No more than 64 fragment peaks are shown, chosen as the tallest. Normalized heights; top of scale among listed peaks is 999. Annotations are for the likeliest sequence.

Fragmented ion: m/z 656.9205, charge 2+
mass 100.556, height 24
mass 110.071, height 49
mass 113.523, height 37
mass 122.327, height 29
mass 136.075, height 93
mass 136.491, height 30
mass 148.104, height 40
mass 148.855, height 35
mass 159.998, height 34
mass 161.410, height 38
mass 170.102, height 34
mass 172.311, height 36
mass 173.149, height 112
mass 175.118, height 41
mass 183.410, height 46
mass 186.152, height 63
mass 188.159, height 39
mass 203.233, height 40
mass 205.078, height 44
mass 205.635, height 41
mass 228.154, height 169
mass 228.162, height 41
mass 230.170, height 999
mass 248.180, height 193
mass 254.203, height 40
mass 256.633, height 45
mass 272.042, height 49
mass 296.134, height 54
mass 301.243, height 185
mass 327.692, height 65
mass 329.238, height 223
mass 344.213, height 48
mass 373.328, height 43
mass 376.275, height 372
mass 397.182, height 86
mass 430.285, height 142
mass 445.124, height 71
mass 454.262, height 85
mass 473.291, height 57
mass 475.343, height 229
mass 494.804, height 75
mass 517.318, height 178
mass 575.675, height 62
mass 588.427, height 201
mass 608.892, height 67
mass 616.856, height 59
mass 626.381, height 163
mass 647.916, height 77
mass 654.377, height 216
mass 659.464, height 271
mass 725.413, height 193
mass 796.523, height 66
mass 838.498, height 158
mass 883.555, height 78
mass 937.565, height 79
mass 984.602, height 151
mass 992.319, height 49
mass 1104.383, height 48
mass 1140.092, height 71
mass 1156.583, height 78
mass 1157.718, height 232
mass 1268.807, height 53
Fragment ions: 376.275 (y1+ +K[TMT6plex]), 475.343 (y2+ +V), 588.427 (y3+ +I), 659.464 (y4+ +A), 796.523 (y5+ +H), 883.555 (y6+ +S), 984.602 (y7+ +T), 329.238 (b1+ +[TMT6plex]-V), 430.285 (b2+ +T), 517.318 (b3+ +S), 654.377 (b4+ +H), 327.692 (b4++), 725.413 (b5+ +A), 838.498 (b6+ +I), 937.565 (b7+ +V), 301.243 (a1+), 626.381 (a4+), 647.916 (precursor-H2O++), 296.134 (int SHA), 397.182 (int TSHA), 110.071 (Imm-H), 230.170 (whole tag)
Peptide matches:
1) [TMT6plex]-VTSHAIVK[TMT6plex] [confident, 99%]
Chemical formula: C54[13C]8H107N13[15N]2O15; Calculated monoisotopic mass: 1311.8280 Da; Precursor error: -1.2 ppm; Intensity explained: 63%; Protein's organism: Mus musculus; Neutral mass: 1311.826 Da; Order not shown by the fragments: none

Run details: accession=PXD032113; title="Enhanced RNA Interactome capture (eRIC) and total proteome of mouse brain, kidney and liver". Sample: Mus musculus. Sample details: strain: C57BL/6J; genotype: wild type. Peptides were produced with trypsin as the protease. MS instrument: Orbitrap Fusion Lumos.